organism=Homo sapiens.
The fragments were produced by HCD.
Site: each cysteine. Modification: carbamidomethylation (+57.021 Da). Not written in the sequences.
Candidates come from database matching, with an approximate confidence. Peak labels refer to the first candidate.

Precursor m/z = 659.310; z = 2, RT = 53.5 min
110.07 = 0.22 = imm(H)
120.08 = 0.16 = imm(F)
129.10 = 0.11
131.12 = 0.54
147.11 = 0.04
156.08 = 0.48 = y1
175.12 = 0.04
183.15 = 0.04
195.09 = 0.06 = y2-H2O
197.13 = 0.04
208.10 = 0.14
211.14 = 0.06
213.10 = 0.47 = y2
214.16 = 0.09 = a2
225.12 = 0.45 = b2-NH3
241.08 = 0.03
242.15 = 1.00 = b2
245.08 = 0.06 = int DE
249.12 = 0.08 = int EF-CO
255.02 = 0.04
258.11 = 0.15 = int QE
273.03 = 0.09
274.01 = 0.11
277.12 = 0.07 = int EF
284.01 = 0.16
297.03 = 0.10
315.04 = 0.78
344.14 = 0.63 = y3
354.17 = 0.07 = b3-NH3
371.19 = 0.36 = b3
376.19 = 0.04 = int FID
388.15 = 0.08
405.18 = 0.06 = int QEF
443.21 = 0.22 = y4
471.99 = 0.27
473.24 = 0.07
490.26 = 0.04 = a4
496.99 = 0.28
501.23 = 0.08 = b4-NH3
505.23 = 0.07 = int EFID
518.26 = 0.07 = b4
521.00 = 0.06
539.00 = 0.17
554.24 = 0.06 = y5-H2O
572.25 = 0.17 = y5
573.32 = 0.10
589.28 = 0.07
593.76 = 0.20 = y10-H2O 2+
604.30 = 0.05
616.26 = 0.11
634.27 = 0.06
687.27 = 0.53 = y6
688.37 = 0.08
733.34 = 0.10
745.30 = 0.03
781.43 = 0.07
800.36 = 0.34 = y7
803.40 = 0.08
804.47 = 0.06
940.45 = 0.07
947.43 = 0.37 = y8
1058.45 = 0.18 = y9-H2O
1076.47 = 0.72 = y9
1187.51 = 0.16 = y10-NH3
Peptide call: LQEFIDEVMGH
Certainty: 0.99
Molecular formula: C58H88N14O19S; Theoretical neutral mass: 1316.6071 Da; Share of listed intensity explained: 65%; Source protein: Gamma-tubulin complex component 5 (TUBGCP5, Q96RT8); Protein positions: 327-337; Precursor neutral mass: 1316.605 Da